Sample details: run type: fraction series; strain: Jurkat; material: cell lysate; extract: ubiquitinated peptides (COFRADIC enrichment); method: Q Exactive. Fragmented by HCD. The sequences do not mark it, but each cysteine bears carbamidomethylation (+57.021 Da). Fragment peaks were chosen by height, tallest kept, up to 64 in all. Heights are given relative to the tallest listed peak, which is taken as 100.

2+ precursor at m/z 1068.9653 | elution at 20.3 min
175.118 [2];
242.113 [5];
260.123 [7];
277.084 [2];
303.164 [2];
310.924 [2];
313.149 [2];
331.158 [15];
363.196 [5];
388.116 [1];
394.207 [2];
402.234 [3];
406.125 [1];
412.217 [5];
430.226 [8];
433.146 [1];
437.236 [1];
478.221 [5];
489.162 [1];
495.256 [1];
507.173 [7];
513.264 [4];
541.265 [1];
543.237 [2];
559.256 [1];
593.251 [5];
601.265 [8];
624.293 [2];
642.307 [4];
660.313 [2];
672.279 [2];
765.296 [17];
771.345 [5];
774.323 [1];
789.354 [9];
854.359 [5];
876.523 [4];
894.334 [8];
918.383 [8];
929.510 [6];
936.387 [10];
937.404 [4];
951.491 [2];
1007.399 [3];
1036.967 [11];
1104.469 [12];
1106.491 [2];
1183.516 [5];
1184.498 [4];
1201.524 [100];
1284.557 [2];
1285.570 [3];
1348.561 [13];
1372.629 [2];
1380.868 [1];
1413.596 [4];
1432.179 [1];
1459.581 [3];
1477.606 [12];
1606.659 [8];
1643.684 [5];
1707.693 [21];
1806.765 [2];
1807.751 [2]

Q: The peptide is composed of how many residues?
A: Number of residues: 20.

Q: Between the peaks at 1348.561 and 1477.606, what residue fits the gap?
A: Between the peaks lies a gap of 129.045, matching glutamate (E), for which the residue mass is 129.043.

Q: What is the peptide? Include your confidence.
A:
#1 TSAAVTEEM(+15.99)PPLEGDDDTSR (0.99)

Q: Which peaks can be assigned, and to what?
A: 175.118: y(1), 242.113: b(3)-H2O, 260.123: b(3), 277.084: EM(+15.99) internal, 303.164: a(4), 313.149: b(4)-H2O, 331.158: b(4), 363.196: y(3), 388.116: EEM(+15.99)-H2O internal, 402.234: a(5), 406.125: EEM(+15.99) internal, 412.217: b(5)-H2O, 430.226: b(5), 437.236: PPLE internal, 478.221: y(4), 507.173: TEEM(+15.99) internal, 513.264: b(6)-H2O, 593.251: y(5), 601.265: y(11) 2+, 642.307: b(7)-H2O, 660.313: b(7), 765.296: y(7), 771.345: b(8)-H2O, 789.354: b(8), 854.359: y(15) 2+, 894.334: y(8), 918.383: b(9)-H2O, 936.387: b(9), 1104.469: y(10), 1183.516: y(11)-H2O, 1184.498: y(11)-NH3, 1201.524: y(11), 1284.557: y(12)-CH4SO, 1348.561: y(12), 1372.629: b(13), 1413.596: y(13)-CH4SO, 1459.581: y(13)-H2O, 1477.606: y(13), 1606.659: y(14), 1643.684: y(15)-CH4SO, 1707.693: y(15), 1806.765: y(16)

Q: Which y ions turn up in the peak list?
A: y1, y3, y4, y5, y7, y8, y10, y11, y12, y13, y14, y15 and y16.

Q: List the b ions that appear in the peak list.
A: b3, b4, b5, b7, b8, b9 and b13.